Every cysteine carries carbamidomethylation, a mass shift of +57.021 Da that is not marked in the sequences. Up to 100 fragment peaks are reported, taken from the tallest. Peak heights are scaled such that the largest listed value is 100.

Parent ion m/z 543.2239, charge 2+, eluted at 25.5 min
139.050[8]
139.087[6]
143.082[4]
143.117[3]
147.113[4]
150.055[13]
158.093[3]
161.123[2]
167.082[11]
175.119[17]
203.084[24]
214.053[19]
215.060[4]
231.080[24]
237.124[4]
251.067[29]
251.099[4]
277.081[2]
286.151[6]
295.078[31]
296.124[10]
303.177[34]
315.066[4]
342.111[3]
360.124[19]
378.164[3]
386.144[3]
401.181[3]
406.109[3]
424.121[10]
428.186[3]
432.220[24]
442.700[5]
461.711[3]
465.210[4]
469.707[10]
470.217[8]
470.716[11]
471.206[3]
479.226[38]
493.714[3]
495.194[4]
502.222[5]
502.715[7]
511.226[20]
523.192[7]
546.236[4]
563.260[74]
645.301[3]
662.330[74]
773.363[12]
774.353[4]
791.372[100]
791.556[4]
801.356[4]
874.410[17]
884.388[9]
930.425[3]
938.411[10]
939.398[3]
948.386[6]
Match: M(+15.99)M(+15.99)EVMEQR 0.99
Modified residues: oxidation on M1 and oxidation on M2 | Monoisotopic mass: 1084.4351 Da | Mass error: -1.7 ppm | Matched intensity: 64% | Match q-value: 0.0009 | Protein match: Uncharacterized protein (RvY_04649, A0A1D1UZ04) | Protein positions: 306-313 | Species: Ramazzottius varieornatus | Neutral mass: 1084.433 Da | Order not fixed by the main ion series: none
Ion assignments: 175.12 [y1 +R] | 303.18 [y2 +Q] | 432.22 [y3 +E] | 563.26 [y4 +M] | 662.33 [y5 +V] | 791.37 [y6 +E] | 938.41 [y7 +M(+15.99)] | 469.71 [y7++] | 295.08 [b2 +M(+15.99)M(+15.99)] | 424.12 [b3 +E] | 523.19 [b4 +V] | 158.09 [y1-NH3] | 286.15 [y2-NH3] | 546.24 [y4-NH3] | 645.30 [y5-NH3] | 773.36 [y6-H2O] | 774.35 [y6-NH3] | 874.41 [y7-CH4SO] | 231.08 [b2-CH4SO] | 360.12 [b3-CH4SO] | 406.11 [b3-H2O] | 495.19 [a4] | 511.23 [precursor-CH4SO++]

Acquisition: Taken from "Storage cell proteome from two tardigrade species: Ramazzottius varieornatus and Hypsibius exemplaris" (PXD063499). Species listed for the study: Ramazzottius varieornatus and Hypsibius exemplaris. Experimental condition: material: storage cells; treatment: starved 48 h. Digest: trypsin. Recorded with HCD fragmentation (instrument: Orbitrap Exploris 480).